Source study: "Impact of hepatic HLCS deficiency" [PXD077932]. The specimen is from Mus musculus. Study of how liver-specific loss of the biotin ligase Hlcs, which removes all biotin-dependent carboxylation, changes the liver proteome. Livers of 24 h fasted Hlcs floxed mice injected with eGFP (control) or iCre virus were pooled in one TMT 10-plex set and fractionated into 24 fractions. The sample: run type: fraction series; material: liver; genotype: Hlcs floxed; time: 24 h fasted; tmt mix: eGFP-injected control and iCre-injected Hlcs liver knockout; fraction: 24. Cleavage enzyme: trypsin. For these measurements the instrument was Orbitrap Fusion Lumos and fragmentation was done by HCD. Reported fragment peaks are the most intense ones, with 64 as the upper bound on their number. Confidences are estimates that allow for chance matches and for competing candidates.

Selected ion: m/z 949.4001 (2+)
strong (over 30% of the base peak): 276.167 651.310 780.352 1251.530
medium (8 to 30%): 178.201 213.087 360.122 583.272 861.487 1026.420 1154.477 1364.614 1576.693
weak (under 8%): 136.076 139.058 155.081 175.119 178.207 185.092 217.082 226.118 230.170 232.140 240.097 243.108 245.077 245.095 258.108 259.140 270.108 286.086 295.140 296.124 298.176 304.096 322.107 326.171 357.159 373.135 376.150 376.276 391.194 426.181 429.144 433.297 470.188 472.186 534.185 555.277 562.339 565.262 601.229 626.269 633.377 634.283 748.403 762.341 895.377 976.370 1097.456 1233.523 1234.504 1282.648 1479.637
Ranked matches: {"SSM(ox)PDLPGAMDEPYDTR": "almost certain, 99%"}
Mods: oxidation on M3; Calculated mass: 1896.7870 Da; Share of listed intensity explained: 82%; Taxon: Mus musculus; Observed mass: 1896.786 Da
Marked peaks:
| m/z | ion |
|---|---|
| 136.076 | Y immonium |
| 155.081 | int PG |
| 175.119 | y1 |
| 185.092 | int PD-CO |
| 213.087 | int PD |
| 217.082 | int DT |
| 226.118 | int PGA |
| 245.077 | int DE |
| 245.095 | int M(ox)P |
| 258.108 | b3-CH4SO |
| 259.140 | y2-NH3 |
| 276.167 | y2 |
| 304.096 | b3-H2O |
| 322.107 | b3 |
| 326.171 | int PDL |
| 357.159 | int PGAM |
| 360.122 | int M(ox)PD |
| 376.150 | int PYD |
| 391.194 | y3 |
| 470.188 | b5-CH4SO |
| 472.186 | int PGAMD |
| 534.185 | b5 |
| 583.272 | b6-CH4SO |
| 601.229 | int PGAMDE |
| 626.269 | y11++ |
| 634.283 | y5-NH3 |
| 651.310 | y5 |
| 762.341 | y6-H2O |
| 780.352 | y6 |
| 895.377 | y7 |
| 1026.420 | y8 |
| 1097.456 | y9 |
| 1154.477 | y10 |
| 1233.523 | y11-H2O |
| 1234.504 | y11-NH3 |
| 1251.530 | y11 |
| 1364.614 | y12 |
| 1479.637 | y13 |
| 1576.693 | y14 |